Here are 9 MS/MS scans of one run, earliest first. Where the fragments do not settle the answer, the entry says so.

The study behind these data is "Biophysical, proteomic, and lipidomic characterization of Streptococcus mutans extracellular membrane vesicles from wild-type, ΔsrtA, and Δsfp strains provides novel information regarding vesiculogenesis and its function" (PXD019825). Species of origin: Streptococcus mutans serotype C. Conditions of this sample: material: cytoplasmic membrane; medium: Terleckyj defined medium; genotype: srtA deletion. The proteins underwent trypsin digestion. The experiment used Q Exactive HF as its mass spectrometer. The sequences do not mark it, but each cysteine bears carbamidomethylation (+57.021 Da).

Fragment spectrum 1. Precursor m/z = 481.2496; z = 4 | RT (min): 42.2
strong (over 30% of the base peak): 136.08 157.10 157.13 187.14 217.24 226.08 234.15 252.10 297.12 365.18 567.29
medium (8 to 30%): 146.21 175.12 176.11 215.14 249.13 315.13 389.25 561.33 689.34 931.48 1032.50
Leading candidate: ENAIFTITTNKGNHFSK (confidence 90%)
Mods: none | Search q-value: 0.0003 | Neutral mass: 1920.969 Da
Annotated peaks: 567.29 is y10++, 297.12 is b3-H2O+, 226.08 is b2-H2O+, 234.15 is y2+, 931.48 is y8+, 689.34 is y6+, 1032.50 is y9+, 315.13 is b3+

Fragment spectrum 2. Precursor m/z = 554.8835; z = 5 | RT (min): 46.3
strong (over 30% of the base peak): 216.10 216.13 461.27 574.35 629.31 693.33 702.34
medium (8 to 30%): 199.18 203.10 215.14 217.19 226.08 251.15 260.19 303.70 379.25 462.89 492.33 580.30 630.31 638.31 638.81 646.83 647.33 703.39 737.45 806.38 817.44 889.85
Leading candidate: KTWQHLHQESQPPLNENELNSIK (confidence 90%)
Mods: none | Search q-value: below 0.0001 | Neutral mass: 2769.381 Da
Annotated peaks: 702.34 is b11++, 574.35 is y5+, 216.10 is int SQ, 693.33 is b11-H2O++, 629.31 is b10-H2O++, 461.27 is y4+, 251.15 is int HL, 817.44 is y7+, 638.81 is b10++ isotope, 638.31 is b10++, 703.39 is y6+, 260.19 is y2+

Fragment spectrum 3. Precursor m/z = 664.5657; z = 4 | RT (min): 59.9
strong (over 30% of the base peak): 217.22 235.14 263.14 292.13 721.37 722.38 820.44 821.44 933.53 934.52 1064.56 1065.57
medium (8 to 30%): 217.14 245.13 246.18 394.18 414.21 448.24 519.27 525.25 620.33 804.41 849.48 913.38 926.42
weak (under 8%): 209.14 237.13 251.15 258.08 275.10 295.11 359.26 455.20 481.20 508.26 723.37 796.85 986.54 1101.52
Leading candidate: YQYIHVDEYQDTNHAQYQLVK (confidence 90%)
Mods: none | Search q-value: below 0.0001 | Neutral mass: 2654.234 Da
Annotated peaks: 292.13 is b2+, 246.18 is y2+, 849.48 is y7+, 926.42 is y15++, 804.41 is b6+, 986.54 is y8+, 359.26 is y3+, 275.10 is b2-NH3+, 455.20 is b3+

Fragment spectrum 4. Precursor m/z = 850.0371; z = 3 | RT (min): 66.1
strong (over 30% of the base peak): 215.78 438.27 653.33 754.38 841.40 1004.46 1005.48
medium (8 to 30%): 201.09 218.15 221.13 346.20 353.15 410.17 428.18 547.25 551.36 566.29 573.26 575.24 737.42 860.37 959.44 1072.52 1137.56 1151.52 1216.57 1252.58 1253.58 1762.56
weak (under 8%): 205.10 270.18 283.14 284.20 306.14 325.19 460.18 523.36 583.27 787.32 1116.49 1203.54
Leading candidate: EASTGFVNDGNGM[Oxidation]TFYSTSGYQAK (confidence 90%)
Mods: oxidation on M13 | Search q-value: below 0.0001 | Neutral mass: 2547.089 Da
Annotated peaks: 1004.46 is y9+, 841.40 is y8+, 754.38 is y7+, 653.33 is y6+, 566.29 is y5+, 1151.52 is y10+, 575.24 is b6-H2O+, 346.20 is y3+, 201.09 is b2+, 428.18 is b5-H2O+, 218.15 is y2+, 1252.58 is y11+, 306.14 is int TGF

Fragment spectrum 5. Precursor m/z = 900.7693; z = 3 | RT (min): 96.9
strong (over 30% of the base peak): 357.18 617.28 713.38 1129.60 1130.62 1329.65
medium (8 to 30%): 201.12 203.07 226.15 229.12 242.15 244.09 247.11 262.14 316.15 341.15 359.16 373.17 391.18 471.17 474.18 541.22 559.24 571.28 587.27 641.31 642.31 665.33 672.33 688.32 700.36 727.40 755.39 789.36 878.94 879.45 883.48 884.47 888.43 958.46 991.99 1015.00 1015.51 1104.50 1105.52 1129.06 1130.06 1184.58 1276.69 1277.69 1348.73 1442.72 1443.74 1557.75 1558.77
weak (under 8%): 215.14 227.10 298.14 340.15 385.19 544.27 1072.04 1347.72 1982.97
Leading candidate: SDIQDLLDSGVDIPKTDVTAPEEDK (confidence 90%)
Mods: none | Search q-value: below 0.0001 | Neutral mass: 2699.286 Da
Annotated peaks: 1329.65 is y12+, 617.28 is y5+, 357.18 is int DIQ, 316.15 is b3+, 242.15 is int IQ, 1015.51 is y19++ isotope, 201.12 is int VT, 688.32 is y6+, 665.33 is y12++, 789.36 is y7+, 244.09 is int QD, 226.15 is int PK, 1104.50 is y10+, 359.16 is int DSGV, 958.46 is y18++, 888.43 is y8+, 559.24 is b5+, 229.12 is int DI, 262.14 is y2+, 203.07 is b2+, 1557.75 is y14+, 672.33 is b6+, 373.17 is y3-H2O+, 1184.58 is y22-NH3++, 1015.00 is y19++, 1129.06 is y21++, 391.18 is y3+, 471.17 is int PEED, 541.22 is b5-H2O+, 1442.72 is y13+, 227.10 is int PE, 298.14 is b3-H2O+

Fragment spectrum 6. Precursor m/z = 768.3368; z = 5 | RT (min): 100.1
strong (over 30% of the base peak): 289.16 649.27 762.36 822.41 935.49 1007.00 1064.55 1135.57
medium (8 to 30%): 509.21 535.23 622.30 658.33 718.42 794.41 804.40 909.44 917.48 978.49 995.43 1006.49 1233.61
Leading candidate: AANDHLSILEAWSYDDTPYLHDDGDNM[Oxidation]INMDNR (confidence 75%) or AANDHLSILEAWSYNDTPYLHDDGDNM[Oxidation]INMDNR with an M+1 precursor (confidence 15%)
Neutral mass: 3836.648 Da
Annotated peaks, taking the likeliest candidate: 649.27 is y5+, 1135.57 is b11+, 289.16 is y2+, 822.41 is b8+, 1064.55 is b10+, 762.36 is y6+, 935.49 is b9+, 794.41 is a8+, 804.40 is b8-H2O+, 535.23 is y4+, 622.30 is b6+, 917.48 is b9-H2O+, 509.21 is b5+

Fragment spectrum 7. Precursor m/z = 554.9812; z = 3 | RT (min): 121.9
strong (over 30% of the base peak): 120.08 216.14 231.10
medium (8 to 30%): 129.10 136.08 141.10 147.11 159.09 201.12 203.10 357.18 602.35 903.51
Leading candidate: TELFIGVSTLENLVK (confidence 90%)
Mods: none | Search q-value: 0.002 | Neutral mass: 1661.922 Da
Annotated peaks: 231.10 is b2+, 120.08 is imm. F, 129.10 is y1-H2O+, 903.51 is y8+, 203.10 is a2+, 602.35 is y5+, 357.18 is int LEN, 147.11 is y1+

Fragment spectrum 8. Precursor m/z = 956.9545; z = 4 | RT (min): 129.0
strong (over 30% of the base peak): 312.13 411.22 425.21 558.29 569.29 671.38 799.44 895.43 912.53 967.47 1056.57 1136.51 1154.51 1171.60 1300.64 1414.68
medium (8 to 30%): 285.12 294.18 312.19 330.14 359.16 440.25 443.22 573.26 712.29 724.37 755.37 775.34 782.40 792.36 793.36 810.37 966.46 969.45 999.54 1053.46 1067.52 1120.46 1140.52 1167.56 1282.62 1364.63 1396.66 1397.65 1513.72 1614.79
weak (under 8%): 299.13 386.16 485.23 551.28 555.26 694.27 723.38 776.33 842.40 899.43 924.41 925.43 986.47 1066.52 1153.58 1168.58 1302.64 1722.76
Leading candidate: NAGSIFGYNETPLTQEWSGSATVNEDGSLQLFYTK (confidence 99%)
Mods: none | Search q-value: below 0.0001 | Neutral mass: 3823.789 Da
Annotated peaks: 1171.60 is y10+, 411.22 is y3+, 1414.68 is y12+, 558.29 is y4+, 1056.57 is y9+, 1154.51 is b11+, 671.38 is y5+, 799.44 is y6+, 569.29 is int PLTQE, 912.53 is y7+, 1300.64 is y11+, 312.13 is b4-H2O+, 425.21 is b5-H2O+, 1136.51 is b11-H2O+, 1053.46 is b10+, 330.14 is b4+, 755.37 is int PLTQEW, 294.18 is int TPL-H2O, 1614.79 is y14+, 999.54 is y8+, 1282.62 is y11-H2O+, 782.40 is y6-NH3+, 793.36 is b8-NH3+, 1397.65 is y12-NH3+, 312.19 is int TPL, 443.22 is b5+, 810.37 is b8+, 573.26 is b6-NH3+, 359.16 is int TQE, 1396.66 is y12-H2O+, 440.25 is int PLTQ, 792.36 is b8-H2O+, 1364.63 is b13+, 1153.58 is y10-H2O+, 924.41 is b9+

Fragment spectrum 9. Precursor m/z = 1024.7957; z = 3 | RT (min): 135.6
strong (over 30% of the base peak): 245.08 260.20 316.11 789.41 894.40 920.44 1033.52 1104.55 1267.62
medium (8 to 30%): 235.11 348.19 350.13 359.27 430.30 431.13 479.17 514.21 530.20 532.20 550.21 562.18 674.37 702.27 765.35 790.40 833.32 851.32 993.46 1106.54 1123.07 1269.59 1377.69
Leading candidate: SFDEASTMYDSLNSGSIYALMDDEAVLK (confidence 90%)
Mods: none | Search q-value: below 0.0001 | Neutral mass: 3071.365 Da
Annotated peaks: 920.44 is y8+, 1267.62 is y11+, 1033.52 is y9+, 1104.55 is y10+, 260.20 is y2+, 316.11 is int DEA, 245.08 is int DE, 235.11 is b2+, 550.21 is b5+, 350.13 is b3+, 359.27 is y3+, 430.30 is y4+, 479.17 is b4+, 851.32 is b8-H2O+, 532.20 is b5-H2O+, 348.19 is int IYA, 674.37 is y6+